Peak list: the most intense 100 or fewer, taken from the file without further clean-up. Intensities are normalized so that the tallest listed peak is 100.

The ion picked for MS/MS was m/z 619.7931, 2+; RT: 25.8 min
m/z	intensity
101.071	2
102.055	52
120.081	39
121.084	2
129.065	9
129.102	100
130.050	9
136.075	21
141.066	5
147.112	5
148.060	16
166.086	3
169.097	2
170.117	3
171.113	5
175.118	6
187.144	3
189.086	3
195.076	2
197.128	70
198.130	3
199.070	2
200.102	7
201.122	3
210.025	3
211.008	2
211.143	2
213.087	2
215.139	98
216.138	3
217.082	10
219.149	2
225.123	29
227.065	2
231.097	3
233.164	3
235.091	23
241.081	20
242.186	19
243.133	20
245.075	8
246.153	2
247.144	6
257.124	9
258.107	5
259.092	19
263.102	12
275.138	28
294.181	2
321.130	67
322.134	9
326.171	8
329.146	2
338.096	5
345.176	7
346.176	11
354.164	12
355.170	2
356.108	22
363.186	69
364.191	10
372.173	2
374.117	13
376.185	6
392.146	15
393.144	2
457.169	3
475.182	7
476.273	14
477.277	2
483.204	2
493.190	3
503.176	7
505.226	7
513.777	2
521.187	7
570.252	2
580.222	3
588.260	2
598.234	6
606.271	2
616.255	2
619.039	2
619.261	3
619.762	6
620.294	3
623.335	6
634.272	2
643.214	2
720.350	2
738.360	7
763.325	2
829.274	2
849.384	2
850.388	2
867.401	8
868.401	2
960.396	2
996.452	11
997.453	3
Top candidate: ELEEDFIKSE, very strong
Matched intensity: 56%
Peak identities: 102.055 [a1] | 120.081 [immonium F] | 121.084 [immonium F 13C] | 130.050 [y1-H2O] | 148.060 [y1] | 215.139 [a2] | 217.082 [y2-H2O] | 225.123 [b2-H2O] | 227.065 [ED-H2O internal] | 231.097 [EE-CO internal] | 235.091 [y2] | 241.081 [EE-H2O internal] | 242.186 [IK internal] | 243.133 [b2] | 245.075 [ED internal] | 259.092 [EE internal] | 263.102 [DF internal] | 345.176 [y3-H2O] | 354.164 [b3-H2O] | 355.170 [b3-H2O 13C] | 356.108 [EED-H2O internal] | 363.186 [y3] | 364.191 [y3 13C] | 372.173 [b3] | 374.117 [EED internal] | 376.185 [DFI internal] | 392.146 [EDF internal] | 476.273 [y4] | 477.277 [y4 13C] | 483.204 [b4-H2O] | 505.226 [EDFI internal] | 521.187 [EEDF internal] | 598.234 [b5-H2O] | 616.255 [b5] | 623.335 [y5] | 720.350 [y6-H2O] | 738.360 [y6] | 763.325 [b6] | 849.384 [y7-H2O] | 850.388 [y7-H2O 13C] | 867.401 [y7] | 868.401 [y7 13C] | 996.452 [y8] | 997.453 [y8 13C]

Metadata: Sample origin: Homo sapiens. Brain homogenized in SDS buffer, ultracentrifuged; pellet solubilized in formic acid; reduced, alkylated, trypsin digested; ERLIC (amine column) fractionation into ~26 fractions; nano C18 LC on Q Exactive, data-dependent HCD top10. Recorded for this sample: run type: fraction series; material: post-mortem brain tissue; clinical group: dementia; fraction: ERLIC fraction 15. Precursor fragmentation: HCD.